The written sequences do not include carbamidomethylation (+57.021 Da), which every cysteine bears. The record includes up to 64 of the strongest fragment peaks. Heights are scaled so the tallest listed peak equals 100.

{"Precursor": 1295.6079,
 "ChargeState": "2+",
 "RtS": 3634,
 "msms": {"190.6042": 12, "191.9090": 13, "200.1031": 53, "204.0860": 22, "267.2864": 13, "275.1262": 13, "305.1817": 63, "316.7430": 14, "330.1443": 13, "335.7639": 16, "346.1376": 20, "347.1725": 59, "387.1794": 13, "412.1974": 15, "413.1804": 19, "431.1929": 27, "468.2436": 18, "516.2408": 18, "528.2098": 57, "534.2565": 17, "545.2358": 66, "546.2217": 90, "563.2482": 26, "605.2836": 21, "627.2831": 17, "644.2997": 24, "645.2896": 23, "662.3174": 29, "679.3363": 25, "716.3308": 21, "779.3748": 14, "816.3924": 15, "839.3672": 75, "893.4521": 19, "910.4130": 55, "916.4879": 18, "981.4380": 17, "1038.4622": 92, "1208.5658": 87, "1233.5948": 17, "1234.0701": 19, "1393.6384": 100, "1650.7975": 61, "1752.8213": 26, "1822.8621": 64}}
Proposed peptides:
* DFQHRPGGKTGSGGVASSSESNRDR selected as M+1	0.25
* DFQHRPGGKTGSGGVASSSESN[+0.9840]RDR	0.05
Assigned peaks under the best match: b4 = 528.2098

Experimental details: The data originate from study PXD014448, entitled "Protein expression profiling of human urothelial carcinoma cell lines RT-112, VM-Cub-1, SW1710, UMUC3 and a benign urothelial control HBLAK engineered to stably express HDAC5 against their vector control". The sample under study is from Homo sapiens. enzyme=trypsin. Fragment spectra were generated by HCD and measured on Q Exactive.